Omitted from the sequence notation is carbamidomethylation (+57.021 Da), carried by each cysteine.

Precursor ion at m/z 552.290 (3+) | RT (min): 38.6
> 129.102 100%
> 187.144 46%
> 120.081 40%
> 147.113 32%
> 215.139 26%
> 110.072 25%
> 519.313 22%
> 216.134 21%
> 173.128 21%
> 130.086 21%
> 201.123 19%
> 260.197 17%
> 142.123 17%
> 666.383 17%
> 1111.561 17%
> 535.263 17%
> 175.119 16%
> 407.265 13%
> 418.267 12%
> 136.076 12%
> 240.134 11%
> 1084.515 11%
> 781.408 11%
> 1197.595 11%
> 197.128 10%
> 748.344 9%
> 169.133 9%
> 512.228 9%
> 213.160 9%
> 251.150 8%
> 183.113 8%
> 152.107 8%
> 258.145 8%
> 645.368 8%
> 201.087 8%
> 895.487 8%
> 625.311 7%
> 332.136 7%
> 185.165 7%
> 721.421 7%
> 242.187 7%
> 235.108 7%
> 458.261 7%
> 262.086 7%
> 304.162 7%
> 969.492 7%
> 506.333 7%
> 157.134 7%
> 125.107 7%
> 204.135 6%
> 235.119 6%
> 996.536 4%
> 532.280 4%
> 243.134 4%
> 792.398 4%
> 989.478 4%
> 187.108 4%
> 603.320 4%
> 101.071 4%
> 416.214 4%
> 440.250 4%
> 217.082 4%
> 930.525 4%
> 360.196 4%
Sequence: LSEKLDSTDFTGTIK [99%]
PTMs: none; Backbone bonds with an ion: 10 of 14; Protein: Transferrin receptor protein 1 (TFRC, P02786); Residues: 131-145; Precursor neutral mass: 1653.848 Da
Peaks accounted for:
> 129.102 100% <y1-H2O>
> 187.144 46% <?>
> 120.081 40% <imm. F>
> 147.113 32% <y1>
> 215.139 26% <?>
> 110.072 25% <?>
> 519.313 22% <y5>
> 216.134 21% <?>
> 173.128 21% <a2>
> 130.086 21% <y1-NH3>
> 201.123 19% <b2>
> 260.197 17% <y2>
> 142.123 17% <?>
> 666.383 17% <y6>
> 1111.561 17% <?>
> 535.263 17% <?>
> 175.119 16% <?>
> 407.265 13% <?>
> 418.267 12% <y4>
> 136.076 12% <?>
> 240.134 11% <?>
> 1084.515 11% <y10>
> 781.408 11% <y7>
> 1197.595 11% <y11>
> 197.128 10% <?>
> 748.344 9% <?>
> 169.133 9% <?>
> 512.228 9% <?>
> 213.160 9% <?>
> 251.150 8% <?>
> 183.113 8% <b2-H2O>
> 152.107 8% <?>
> 258.145 8% <?>
> 645.368 8% <?>
> 201.087 8% <?>
> 895.487 8% <?>
> 625.311 7% <?>
> 332.136 7% <?>
> 185.165 7% <?>
> 721.421 7% <?>
> 242.187 7% <y2-H2O>
> 235.108 7% <?>
> 458.261 7% <b4>
> 262.086 7% <?>
> 304.162 7% <?>
> 969.492 7% <y9>
> 506.333 7% <?>
> 157.134 7% <?>
> 125.107 7% <?>
> 204.135 6% <?>
> 235.119 6% <?>
> 996.536 4% <?>
> 532.280 4% <?>
> 243.134 4% <?>
> 792.398 4% <?>
> 989.478 4% <b9>
> 187.108 4% <?>
> 603.320 4% <?>
> 101.071 4% <?>
> 416.214 4% <?>
> 440.250 4% <b4-H2O>
> 217.082 4% <?>
> 930.525 4% <?>
> 360.196 4% <?>

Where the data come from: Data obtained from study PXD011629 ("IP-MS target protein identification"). Experimental condition: material: SDS-PAGE gel band of immunoprecipitate; treatment: immunoprecipitation with monoclonal antibody; extract: antibody pull-down, in-gel digest. The digesting enzyme was trypsin. Tandem mass spectra were obtained by HCD.